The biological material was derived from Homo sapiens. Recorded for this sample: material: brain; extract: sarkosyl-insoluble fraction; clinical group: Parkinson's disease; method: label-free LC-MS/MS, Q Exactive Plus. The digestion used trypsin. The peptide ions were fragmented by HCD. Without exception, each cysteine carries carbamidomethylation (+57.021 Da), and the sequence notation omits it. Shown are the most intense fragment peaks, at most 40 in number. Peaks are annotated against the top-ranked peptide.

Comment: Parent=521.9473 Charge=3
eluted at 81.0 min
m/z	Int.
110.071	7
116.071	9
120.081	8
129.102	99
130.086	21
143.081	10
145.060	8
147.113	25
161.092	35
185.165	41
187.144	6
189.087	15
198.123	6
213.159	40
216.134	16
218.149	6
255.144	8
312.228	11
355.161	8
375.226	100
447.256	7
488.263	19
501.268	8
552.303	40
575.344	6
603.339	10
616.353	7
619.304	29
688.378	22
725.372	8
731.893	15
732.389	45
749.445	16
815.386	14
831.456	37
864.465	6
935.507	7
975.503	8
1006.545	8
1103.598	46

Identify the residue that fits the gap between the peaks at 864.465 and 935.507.
Measured gap 71.042 versus residue mass 71.037: a match to alanine (A).

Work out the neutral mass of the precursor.
Neutral mass: 1562.820 Da; formula: (m/z − 1.00728) × 3.

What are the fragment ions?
{"imm. F": 120.08, "y1-18": 129.10, "y1-17": 130.09, "int(AA)": 143.08, "int(SG)": 145.06, "y1": 147.11, "a2": 161.09, "b2": 189.09, "int(SK-18)": 198.12, "int(SK)": 216.13, "int(PAAD)": 355.16, "y5(2+)": 375.23, "y13(3+)": 488.26, "y9(2+)": 552.30, "int(IRWF)": 603.34, "y10(2+)": 616.35, "y12(2+)": 688.38, "y13(2+)": 731.89, "y5": 749.45, "b9": 815.39, "y6": 864.47, "y7": 935.51, "y8": 1006.55, "y9": 1103.60}

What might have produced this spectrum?
- TSGSKPAADIRWFK - 99%